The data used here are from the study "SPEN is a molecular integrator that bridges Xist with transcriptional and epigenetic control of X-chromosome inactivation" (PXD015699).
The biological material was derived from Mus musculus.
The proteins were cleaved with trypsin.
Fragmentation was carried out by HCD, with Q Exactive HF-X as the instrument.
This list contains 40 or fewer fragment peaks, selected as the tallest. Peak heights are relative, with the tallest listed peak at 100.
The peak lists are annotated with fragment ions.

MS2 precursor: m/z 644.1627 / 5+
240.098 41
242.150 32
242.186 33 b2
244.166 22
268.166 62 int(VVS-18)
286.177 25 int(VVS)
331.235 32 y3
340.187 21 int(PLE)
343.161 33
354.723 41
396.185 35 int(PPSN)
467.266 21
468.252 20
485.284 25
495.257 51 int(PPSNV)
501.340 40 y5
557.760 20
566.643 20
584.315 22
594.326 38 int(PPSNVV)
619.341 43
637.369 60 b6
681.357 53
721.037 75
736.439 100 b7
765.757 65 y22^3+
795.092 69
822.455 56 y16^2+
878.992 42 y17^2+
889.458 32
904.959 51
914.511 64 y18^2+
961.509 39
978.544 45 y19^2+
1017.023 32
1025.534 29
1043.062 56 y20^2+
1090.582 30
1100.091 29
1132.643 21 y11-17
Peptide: LKPPSNVVSPLEQALTQHGAHGNNLIAVLAK
P(correct): 0.90
Mods: none | Formula: C143H238N42O42 | Calculated monoisotopic mass: 3215.7779 Da | Error: -0.2 ppm | Bond coverage: 11 of 30 | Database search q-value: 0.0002 | Protein: Nucleoporin NUP188 (Nup188, Q6ZQH8) | Position in protein: 827-857